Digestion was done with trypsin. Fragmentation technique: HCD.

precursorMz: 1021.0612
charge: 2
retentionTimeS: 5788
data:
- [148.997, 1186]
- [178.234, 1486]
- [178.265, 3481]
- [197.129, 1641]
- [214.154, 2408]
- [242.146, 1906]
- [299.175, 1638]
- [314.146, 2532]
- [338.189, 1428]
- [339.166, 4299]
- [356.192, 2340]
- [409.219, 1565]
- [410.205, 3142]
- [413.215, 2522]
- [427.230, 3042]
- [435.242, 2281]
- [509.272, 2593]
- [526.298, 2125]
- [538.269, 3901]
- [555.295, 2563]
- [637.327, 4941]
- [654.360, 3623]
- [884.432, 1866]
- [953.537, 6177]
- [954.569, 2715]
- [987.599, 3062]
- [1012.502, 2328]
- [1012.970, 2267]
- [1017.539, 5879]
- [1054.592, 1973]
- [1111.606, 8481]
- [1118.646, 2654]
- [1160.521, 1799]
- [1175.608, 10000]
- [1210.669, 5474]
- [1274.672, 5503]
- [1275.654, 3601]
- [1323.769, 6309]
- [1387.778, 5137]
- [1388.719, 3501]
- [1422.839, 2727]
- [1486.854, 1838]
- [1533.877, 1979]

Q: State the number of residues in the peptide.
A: 19 residues in total.

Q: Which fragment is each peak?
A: 435.242 y3 +LM(ox)R; 1017.539 y9; 509.272 y9^2; 1175.608 y11 +GT; 1274.672 y12 +V; 1387.778 y13 +I; 1486.854 y14 +V; 242.146 b2 +QI; 356.192 b3 +N; 427.230 b4 +A; 555.295 b5 +Q; 654.360 b6 +V; 953.537 y9-CH4SO; 1054.592 y10-CH4SO; 1111.606 y11-CH4SO; 1323.769 y13-CH4SO; 1422.839 y14-CH4SO; 338.189 b3-H2O; 339.166 b3-NH3; 409.219 b4-H2O; 410.205 b4-NH3; 538.269 b5-NH3; 637.327 b6-NH3; 214.154 a2; 314.146 NAQ internal; 413.215 NAQV internal

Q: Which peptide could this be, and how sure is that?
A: QINAQVIVGTPGTVLDLM(ox)R
Conf.: 99%